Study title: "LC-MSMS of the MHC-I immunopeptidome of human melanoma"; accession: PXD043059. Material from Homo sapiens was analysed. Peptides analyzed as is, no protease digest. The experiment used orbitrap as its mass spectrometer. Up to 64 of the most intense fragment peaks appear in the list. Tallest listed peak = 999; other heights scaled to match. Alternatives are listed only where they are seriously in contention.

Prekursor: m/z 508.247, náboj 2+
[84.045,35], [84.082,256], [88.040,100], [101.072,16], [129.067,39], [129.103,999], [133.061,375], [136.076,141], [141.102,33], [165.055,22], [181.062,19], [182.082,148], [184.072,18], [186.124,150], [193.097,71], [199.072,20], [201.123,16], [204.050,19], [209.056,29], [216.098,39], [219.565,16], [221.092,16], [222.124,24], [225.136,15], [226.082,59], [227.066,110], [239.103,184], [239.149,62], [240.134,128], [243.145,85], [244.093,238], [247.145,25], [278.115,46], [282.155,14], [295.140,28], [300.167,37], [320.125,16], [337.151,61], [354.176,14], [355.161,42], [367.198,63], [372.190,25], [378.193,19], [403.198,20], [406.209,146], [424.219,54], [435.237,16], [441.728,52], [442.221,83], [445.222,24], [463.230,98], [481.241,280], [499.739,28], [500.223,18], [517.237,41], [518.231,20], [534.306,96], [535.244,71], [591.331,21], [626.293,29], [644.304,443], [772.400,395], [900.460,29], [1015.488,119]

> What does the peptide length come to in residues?
Residue count: 9.

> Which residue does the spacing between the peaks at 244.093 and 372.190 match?
Gap: 128.097 | Match: lysine (K) | Residue mass: 128.095

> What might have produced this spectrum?
DQKYGGKGY
Estimated confidence: 99%

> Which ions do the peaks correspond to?
Q-NH3 immonium = 84.045 | K-NH3 immonium = 84.082 | a1 = 88.040 | Q immonium = 101.072 | Y immonium = 136.076 | y1 = 182.082 | int(GK) = 186.124 | a2 = 216.098 | y2-H2O = 221.092 | b2-H2O = 226.082 | b2-NH3 = 227.066 | y2 = 239.103 | int(GGK) = 243.145 | b2 = 244.093 | int(YGG) = 278.115 | int(GGKG) = 300.167 | b3-H2O = 354.176 | b3-NH3 = 355.161 | y3 = 367.198 | b3 = 372.190 | y7-NH3 2+ = 378.193 | y4-H2O = 406.209 | y4 = 424.219 | y8-NH3 2+ = 442.221 | y5 = 481.241 | b4-H2O = 517.237 | y6 = 644.304 | y7 = 772.400 | y8 = 900.460 | prec = 1015.488

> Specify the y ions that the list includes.
y1, y2, y3, y4, y5, y6, y7 and y8.

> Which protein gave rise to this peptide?
Cell growth-regulating nucleolar protein (LYAR, Q9NX58), residues 55 to 63.

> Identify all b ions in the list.
b2 and b3.

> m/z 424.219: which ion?
You are looking at y4 at m/z 424.219, which corresponds to the last 4 residues (GKGY), charge 1+.